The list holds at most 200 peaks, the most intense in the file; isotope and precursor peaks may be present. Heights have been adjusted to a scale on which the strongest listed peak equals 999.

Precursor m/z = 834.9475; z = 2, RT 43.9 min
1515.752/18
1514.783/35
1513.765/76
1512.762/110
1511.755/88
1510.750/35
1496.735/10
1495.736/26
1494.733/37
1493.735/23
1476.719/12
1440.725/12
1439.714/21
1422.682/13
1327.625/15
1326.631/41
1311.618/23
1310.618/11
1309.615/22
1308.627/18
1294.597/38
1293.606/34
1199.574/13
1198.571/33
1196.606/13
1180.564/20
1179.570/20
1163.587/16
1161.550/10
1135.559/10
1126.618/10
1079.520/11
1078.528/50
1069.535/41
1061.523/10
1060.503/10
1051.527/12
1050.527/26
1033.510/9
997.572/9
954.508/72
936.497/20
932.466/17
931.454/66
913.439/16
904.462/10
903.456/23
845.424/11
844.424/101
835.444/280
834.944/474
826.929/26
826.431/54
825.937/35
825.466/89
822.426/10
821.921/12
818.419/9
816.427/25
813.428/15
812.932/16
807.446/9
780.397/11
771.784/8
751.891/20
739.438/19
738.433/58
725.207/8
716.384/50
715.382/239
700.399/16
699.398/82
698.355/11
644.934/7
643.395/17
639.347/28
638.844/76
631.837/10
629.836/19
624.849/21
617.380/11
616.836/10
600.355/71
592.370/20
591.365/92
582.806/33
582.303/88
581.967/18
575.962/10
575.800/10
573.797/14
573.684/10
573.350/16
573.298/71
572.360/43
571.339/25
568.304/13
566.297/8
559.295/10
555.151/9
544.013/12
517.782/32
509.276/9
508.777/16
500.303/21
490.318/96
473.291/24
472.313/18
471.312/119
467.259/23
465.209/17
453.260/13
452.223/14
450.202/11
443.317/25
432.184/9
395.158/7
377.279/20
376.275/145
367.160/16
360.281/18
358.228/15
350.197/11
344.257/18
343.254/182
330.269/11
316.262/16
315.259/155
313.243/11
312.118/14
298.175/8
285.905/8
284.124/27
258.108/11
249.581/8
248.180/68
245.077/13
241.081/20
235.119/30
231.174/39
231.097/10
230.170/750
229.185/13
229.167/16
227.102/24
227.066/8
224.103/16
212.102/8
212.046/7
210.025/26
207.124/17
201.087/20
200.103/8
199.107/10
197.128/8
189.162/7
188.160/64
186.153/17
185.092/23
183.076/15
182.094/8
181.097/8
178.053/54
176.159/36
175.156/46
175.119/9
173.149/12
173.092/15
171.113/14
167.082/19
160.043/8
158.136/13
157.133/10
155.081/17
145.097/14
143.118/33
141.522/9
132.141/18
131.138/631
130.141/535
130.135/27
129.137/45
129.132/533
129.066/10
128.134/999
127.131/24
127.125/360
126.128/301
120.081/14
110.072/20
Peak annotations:
128.134: reporter ion
230.170: intact tag
131.138: reporter ion
130.141: reporter ion
129.132: reporter ion
834.944: precursor++
127.125: reporter ion
126.128: reporter ion
835.444: precursor++ M+1
715.382: b4
343.254: b1
315.259: a1
376.275: y1
471.312: b2
844.424: b5
490.318: y2
591.365: y3
825.466: y5
954.508: y6
600.355: b3
931.454: b6
738.433: y4
826.431: precursor-NH3++
1078.528: b7
716.384: b4 M+1
129.137: reporter ion
572.360: a3
1069.535: y7
1326.631: y9
231.174: intact tag M+1
825.937: precursor-H2O++
1293.606: b9
1198.571: y8
130.135: reporter ion
826.929: precursor-NH3++ M+1
1050.527: a7
443.317: a2
816.427: a5
127.131: reporter ion
473.291: y2-NH3
903.456: a6
1309.615: y9-NH3
1179.570: b8
936.497: y6-H2O
377.279: y1 M+1
1180.564: b8 M+1
592.370: y3 M+1
739.438: y4 M+1
1308.627: y9-H2O
472.313: b2 M+1
132.141: reporter ion M+1
344.257: b1 M+1
573.350: y3-H2O
913.439: b6-H2O
316.262: a1 M+1
1327.625: y9 M+1
120.081: Imm-F
245.077: internal ED
1199.574: y8 M+1
1051.527: a7 M+1
845.424: b5 M+1
698.355: b4-NH3
1310.618: y9-NH3 M+1
258.108: internal QE
904.462: a6 M+1
1060.503: b7-H2O
1161.550: b8-H2O
227.066: internal ED-H2O
Rank 1: [TMT6plex]-LQEDESFTNK[TMT6plex]
Confidence in the match: 99%
Also possible: none
Chemical formula: C67[13C]8H119N15[15N]2O25
Error: +1.9 ppm
Intensity explained: 75%
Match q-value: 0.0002
Residues whose order the peaks leave open: none

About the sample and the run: Digestion enzyme: trypsin.